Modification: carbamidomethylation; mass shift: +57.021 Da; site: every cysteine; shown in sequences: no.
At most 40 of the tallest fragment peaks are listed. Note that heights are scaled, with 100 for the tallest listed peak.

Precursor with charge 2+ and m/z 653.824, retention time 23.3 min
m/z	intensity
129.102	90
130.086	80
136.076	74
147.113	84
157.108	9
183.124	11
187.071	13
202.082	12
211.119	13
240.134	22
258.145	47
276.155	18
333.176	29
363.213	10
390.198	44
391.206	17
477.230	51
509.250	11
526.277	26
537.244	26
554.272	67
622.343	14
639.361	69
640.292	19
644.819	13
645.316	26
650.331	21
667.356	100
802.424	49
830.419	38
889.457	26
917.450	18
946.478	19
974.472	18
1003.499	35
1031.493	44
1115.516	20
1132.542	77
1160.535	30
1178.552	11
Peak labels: 147.113 [y(1) +K], 276.155 [y(2) +E], 333.176 [y(3) +G], 390.198 [y(4) +G], 477.230 [y(5) +S], 640.292 [y(6) +Y], 391.206 [b(3) +RAY], 554.272 [b(4) +Y], 667.356 [b(5) +I], 830.419 [b(6) +Y], 917.450 [b(7) +S], 974.472 [b(8) +G], 1031.493 [b(9) +G], 1160.535 [b(10) +E], 129.102 [y(1)-H2O], 130.086 [y(1)-NH3], 258.145 [y(2)-H2O], 211.119 [b(2)-NH3], 537.244 [b(4)-NH3], 650.331 [b(5)-NH3], 363.213 [a(3)], 526.277 [a(4)], 639.361 [a(5)], 802.424 [a(6)], 889.457 [a(7)], 946.478 [a(8)], 1003.499 [a(9)], 1132.542 [a(10)], 644.819 [precursor-H2O²⁺], 645.316 [precursor-NH3²⁺], 187.071 [int. GE], 202.082 [int. SGG], 136.076 [immonium Y]
Possible sequences:
1) RAYYIYSGGEK | 0.99
Modifications: none | Chemical formula: C60H87N15O18 | Observed mass: 1305.633 Da | Order taken from the database: R1-Y3

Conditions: Recorded for this sample: run type: standard. Method used for fragmentation: HCD. Origin: chemical peptide synthesis.